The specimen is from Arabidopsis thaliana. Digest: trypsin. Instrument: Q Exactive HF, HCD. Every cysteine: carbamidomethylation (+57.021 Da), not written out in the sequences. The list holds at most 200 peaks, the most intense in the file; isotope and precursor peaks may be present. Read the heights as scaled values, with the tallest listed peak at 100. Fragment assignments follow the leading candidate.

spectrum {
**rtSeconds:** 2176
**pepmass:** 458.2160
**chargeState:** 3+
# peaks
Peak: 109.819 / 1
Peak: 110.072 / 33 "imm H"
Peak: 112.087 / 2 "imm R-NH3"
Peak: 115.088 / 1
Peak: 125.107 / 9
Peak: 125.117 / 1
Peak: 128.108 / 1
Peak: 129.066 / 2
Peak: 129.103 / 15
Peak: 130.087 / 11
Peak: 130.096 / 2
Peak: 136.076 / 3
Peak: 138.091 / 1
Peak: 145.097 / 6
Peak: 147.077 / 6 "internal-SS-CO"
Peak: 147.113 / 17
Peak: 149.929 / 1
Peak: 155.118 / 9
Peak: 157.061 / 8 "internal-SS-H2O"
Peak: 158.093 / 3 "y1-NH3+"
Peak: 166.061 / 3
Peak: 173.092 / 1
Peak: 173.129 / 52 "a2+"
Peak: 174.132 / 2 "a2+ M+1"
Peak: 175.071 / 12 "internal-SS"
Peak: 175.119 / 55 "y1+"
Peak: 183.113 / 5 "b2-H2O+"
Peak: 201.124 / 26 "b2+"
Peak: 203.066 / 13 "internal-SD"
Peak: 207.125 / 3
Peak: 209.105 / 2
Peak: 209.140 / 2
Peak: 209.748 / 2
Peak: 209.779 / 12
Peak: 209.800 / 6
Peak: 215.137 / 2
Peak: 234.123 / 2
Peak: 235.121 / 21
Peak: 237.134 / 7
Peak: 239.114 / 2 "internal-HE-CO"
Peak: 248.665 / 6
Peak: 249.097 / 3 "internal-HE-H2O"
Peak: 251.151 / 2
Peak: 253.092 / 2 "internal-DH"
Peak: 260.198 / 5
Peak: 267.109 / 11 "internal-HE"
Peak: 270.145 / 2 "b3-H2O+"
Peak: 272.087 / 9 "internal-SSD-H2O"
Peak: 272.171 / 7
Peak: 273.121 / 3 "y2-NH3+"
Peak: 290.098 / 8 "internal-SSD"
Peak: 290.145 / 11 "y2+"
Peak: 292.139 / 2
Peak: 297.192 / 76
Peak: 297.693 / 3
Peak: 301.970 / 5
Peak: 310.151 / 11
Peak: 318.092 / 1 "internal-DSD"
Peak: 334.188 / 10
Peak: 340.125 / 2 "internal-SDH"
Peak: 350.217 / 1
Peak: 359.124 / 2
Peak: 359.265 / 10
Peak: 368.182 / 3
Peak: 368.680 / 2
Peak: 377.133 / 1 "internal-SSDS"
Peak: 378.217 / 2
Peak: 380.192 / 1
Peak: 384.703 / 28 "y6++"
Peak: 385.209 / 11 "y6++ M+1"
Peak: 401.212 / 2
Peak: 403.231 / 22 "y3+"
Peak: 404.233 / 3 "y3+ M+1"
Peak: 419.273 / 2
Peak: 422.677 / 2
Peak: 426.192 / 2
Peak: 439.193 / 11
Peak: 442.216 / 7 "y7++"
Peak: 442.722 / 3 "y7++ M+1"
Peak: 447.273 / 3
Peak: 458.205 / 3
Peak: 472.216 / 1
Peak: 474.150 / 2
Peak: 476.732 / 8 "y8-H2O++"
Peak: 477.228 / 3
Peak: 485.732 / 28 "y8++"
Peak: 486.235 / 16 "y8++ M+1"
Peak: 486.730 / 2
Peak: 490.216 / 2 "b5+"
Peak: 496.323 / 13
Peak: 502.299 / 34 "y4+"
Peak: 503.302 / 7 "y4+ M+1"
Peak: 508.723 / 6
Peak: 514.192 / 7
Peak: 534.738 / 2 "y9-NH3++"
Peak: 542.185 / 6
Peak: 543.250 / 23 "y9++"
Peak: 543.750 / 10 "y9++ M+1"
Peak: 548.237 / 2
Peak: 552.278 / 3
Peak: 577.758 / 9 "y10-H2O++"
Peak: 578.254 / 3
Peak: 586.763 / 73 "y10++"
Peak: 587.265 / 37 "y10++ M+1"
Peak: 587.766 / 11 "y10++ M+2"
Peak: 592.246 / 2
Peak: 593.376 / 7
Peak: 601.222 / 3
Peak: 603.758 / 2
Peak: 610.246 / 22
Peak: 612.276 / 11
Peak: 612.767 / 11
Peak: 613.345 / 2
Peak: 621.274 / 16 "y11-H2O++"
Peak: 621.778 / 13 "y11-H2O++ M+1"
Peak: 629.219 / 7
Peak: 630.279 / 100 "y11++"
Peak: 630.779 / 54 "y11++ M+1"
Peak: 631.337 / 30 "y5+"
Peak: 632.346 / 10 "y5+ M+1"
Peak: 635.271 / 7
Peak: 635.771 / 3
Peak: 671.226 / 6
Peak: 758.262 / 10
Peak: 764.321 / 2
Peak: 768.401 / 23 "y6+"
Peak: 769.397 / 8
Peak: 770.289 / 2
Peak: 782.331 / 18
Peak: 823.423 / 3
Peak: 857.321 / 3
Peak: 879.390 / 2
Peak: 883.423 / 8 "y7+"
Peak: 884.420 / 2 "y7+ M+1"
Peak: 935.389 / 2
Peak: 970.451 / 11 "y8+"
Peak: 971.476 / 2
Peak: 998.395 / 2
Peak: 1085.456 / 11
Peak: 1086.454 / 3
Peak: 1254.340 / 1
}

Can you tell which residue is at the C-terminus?
R, that is, arginine.

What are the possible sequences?
LSSDSDHEVLDR
Confidence: 99%
Likely co-fragmented peptide: TAHEIDDPHVIK [z=3] - 147.113: y1+, 173.092: b2+, 260.198: y2+, 310.151: b3+, 359.265: y3+, 439.193: b4+, 496.323: y4+, 552.278: b5+, 593.376: y5+, 782.331: b7+, 879.390: b8+